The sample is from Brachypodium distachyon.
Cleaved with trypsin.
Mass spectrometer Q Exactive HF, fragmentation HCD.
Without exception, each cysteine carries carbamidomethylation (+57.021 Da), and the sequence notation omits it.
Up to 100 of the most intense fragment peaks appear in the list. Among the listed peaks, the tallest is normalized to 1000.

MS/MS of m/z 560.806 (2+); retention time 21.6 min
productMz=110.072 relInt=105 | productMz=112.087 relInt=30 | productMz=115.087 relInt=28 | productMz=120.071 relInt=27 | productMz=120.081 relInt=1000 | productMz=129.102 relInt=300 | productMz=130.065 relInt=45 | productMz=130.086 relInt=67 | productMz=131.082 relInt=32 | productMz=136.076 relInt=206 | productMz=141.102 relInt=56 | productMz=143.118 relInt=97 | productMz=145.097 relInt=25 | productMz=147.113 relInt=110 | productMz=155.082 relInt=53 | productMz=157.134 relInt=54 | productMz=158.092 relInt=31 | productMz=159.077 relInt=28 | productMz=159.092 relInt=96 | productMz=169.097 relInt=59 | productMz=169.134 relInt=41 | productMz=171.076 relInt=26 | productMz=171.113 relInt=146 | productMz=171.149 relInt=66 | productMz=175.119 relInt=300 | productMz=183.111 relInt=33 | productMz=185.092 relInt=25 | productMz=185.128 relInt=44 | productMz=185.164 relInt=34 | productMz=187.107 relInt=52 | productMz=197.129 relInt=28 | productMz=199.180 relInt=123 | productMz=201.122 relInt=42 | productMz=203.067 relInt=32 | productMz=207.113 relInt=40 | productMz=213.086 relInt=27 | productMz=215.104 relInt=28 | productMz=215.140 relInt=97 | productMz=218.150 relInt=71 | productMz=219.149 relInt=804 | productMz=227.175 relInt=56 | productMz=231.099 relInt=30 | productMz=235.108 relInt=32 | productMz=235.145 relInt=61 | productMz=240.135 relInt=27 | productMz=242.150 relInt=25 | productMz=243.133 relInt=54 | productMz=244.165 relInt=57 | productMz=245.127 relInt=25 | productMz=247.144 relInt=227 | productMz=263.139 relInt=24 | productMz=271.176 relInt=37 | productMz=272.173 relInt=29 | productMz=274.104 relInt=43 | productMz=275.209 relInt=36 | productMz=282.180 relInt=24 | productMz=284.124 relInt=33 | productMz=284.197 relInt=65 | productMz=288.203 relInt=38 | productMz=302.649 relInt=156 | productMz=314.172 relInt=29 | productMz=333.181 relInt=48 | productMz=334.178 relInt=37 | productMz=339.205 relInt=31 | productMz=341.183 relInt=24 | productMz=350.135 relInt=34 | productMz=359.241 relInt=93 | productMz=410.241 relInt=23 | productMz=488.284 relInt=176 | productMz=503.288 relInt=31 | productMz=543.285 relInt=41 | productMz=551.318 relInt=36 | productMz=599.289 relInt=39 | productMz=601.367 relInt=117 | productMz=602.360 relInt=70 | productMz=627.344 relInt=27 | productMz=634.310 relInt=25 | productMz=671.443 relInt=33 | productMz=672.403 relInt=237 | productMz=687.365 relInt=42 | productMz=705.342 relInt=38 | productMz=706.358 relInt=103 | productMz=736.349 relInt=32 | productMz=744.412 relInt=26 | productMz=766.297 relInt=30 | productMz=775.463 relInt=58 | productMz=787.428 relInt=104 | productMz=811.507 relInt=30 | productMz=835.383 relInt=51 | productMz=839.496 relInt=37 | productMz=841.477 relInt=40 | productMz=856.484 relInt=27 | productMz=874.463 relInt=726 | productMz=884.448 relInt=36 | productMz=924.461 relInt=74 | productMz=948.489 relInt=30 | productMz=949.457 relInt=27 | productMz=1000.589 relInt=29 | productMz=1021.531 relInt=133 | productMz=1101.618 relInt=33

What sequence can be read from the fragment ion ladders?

The neutral mass is 1119.597 Da for the 2+ precursor at m/z 560.806.

y series read C-terminus first; origin at water plus a proton (19.018):
y1 175.119: +156.101 = R
y2 288.203: +113.084 = L/I
y3 359.241: +71.038 = A
y4 488.284: +129.043 = E
y5 601.367: +113.083 = L/I
y6 672.403: +71.036 = A
y7 787.428: +115.025 = D
y8 874.463: +87.035 = S
y9 1021.531: +147.068 = F
Gap from the last y ion to MH+: 99.07 = V

b series, N-terminal residue first, counted from a proton (1.007):
b2 247.144: +246.137 = a gap that may be F + V (this step gives no order)
b3 334.178: +87.034 = S

The matched sequence, VFSDAIEALR, has a theoretical mass of 1119.592 Da. The masses do not tell L from I, so that choice is not read from the ladders.

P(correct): 0.99
What each peak is: 175.119 (y1), 288.203 (y2), 359.241 (y3), 488.284 (y4), 601.367 (y5), 672.403 (y6), 787.428 (y7), 874.463 (y8), 1021.531 (y9), 247.144 (b2), 334.178 (b3), 158.092 (y1-NH3), 271.176 (y2-NH3), 219.149 (a2), 157.134 (internal AI-CO), 185.128 (internal AI), 203.067 (internal SD), 207.113 (internal FS-CO), 215.140 (internal IE-CO), 235.108 (internal FS), 243.133 (internal IE), 274.104 (internal SDA), 314.172 (internal AIE), 350.135 (internal FSD), 112.087 (immonium R-NH3), 120.081 (immonium F)